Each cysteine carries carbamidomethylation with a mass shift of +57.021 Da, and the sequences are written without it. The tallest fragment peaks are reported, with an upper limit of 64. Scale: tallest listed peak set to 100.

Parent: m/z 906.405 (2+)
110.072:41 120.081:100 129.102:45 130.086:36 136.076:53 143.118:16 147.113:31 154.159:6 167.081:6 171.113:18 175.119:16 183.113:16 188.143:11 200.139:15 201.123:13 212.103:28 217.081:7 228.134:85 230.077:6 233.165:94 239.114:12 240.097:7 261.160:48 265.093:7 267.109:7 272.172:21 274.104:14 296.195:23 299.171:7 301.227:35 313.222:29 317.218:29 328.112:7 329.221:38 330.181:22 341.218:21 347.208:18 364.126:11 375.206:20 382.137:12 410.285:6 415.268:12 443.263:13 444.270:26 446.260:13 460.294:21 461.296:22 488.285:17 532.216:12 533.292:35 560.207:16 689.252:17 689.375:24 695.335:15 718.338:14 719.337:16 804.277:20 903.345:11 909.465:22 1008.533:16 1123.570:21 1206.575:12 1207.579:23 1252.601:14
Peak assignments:
- 147.113: y_1
- 317.218: y_3
- 446.260: y_4
- 533.292: y_5
- 689.375: y_7
- 909.465: y_9
- 1008.533: y_10
- 1123.570: y_11
- 1252.601: y_12
- 695.335: y_13²⁺
- 560.207: b_5
- 689.252: b_6
- 804.277: b_7
- 903.345: b_8
- 129.102: y_1-H2O
- 130.086: y_1-NH3
- 532.216: a_5
- 274.104: internal-SEG
- 364.126: internal-HED-H2O
- 382.137: internal-HED
- 110.072: Imm-H
- 136.076: Imm-Y
Candidate sequences:
- DGSYHEDVGYGVSEGLK	confident, 99%
PTMs: none; Chemical formula: C78H114N20O30; Calculated mass: 1810.8010 Da; Intensity explained: 35%; Backbone bonds with an ion: 10 of 16; Protein's organism: Homo sapiens; Precursor neutral mass: 1810.795 Da

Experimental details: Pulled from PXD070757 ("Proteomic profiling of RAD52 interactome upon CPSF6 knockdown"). This one is from Homo sapiens. The study maps proteins that co-purify with FLAG-tagged RAD52 in HEK293T cells and asks how the interactome changes when CPSF6 is depleted by shRNA. RAD52-FLAG pulldowns from CPSF6-knockdown and control-shRNA cells are compared, with an empty-vector FLAG pulldown as background control. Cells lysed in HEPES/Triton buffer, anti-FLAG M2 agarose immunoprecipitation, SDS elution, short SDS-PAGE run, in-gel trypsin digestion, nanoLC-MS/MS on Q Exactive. Recorded for this sample: strain: HEK293T; material: cells; genotype: control shRNA; treatment: RAD52-FLAG bait; extract: anti-FLAG immunoprecipitation. The protease here was trypsin. Data were collected with HCD fragmentation on Q Exactive.